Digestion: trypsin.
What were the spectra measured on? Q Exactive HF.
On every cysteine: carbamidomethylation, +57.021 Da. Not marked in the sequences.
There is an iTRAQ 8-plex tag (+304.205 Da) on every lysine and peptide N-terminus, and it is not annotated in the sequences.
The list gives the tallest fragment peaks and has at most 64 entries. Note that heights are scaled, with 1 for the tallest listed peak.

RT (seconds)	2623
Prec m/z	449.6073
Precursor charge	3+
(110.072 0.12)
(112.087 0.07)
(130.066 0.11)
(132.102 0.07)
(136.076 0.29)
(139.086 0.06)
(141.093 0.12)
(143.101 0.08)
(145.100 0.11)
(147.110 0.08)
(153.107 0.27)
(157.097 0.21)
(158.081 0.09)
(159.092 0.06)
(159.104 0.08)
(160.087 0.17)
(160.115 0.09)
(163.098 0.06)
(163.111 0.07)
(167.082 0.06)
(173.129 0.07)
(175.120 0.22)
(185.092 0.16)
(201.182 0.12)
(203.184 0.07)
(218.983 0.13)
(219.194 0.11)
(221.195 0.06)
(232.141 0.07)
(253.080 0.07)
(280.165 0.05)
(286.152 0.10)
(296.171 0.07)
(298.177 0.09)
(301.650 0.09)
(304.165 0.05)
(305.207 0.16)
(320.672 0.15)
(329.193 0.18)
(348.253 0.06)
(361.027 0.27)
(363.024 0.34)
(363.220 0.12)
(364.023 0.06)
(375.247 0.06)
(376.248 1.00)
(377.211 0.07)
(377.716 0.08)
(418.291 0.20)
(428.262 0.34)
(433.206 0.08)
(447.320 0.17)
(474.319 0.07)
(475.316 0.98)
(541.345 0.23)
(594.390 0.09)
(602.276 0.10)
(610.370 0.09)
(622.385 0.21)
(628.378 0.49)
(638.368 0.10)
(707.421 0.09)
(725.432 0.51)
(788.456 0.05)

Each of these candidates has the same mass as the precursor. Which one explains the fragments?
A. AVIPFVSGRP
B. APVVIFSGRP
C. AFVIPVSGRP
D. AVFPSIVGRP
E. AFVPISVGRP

Answer: D
Number of matched b and y ions: 3 for A, 2 for B, 5 for C, 9 for D and 7 for E.

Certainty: 0.99
Fragment ions: {"329.193": "y3", "428.262": "y4", "541.345": "y5", "628.378": "y6", "725.432": "y7", "363.220": "y7^2", "376.248": "b1", "475.316": "b2", "622.385": "b3", "610.370": "y6-18", "707.421": "y7-18", "788.456": "b5-18", "348.253": "a1", "447.320": "a2", "594.390": "a3", "157.097": "VG internal", "167.082": "PS-18 internal", "185.092": "PS internal", "280.165": "PSI-18 internal", "298.177": "PSI internal", "112.087": "Imm-R-17"}